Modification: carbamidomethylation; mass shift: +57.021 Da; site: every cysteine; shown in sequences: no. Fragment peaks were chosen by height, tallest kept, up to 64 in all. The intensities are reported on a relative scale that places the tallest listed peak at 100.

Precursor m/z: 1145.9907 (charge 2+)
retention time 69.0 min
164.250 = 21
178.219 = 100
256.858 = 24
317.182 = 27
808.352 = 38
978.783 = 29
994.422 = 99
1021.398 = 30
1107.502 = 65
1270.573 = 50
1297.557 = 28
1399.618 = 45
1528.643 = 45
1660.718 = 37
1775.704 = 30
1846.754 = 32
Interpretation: SKTEADMEEYIWENSSSER
Assignment confidence: 90%
Formula: C95H143N25O39S
Monoisotopic mass: 2289.9696 Da
Error: -1.2 ppm
Explained intensity: 61%
Bonds covered: 7 of 18
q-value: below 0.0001
Protein: Small ribosomal subunit protein mS35 (MRPS35, P82673)
Species: Homo sapiens
Annotated peaks: 317.182 is b3; 808.352 is y7; 994.422 is y8; 1021.398 is b9; 1107.502 is y9; 1270.573 is y10; 1297.557 is b11; 1399.618 is y11; 1528.643 is y12

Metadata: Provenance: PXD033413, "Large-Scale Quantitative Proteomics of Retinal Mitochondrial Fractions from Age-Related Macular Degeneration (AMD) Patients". Sample species: Homo sapiens. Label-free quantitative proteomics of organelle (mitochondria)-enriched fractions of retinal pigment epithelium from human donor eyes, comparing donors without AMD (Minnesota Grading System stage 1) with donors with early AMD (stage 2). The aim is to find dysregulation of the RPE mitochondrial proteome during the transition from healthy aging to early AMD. Sample conditions: material: retinal pigment epithelium, organelle-enriched fraction; clinical group: early AMD (Minnesota Grading System stage 2). Protease for the digest: trypsin. MS instrument: Orbitrap Fusion Lumos.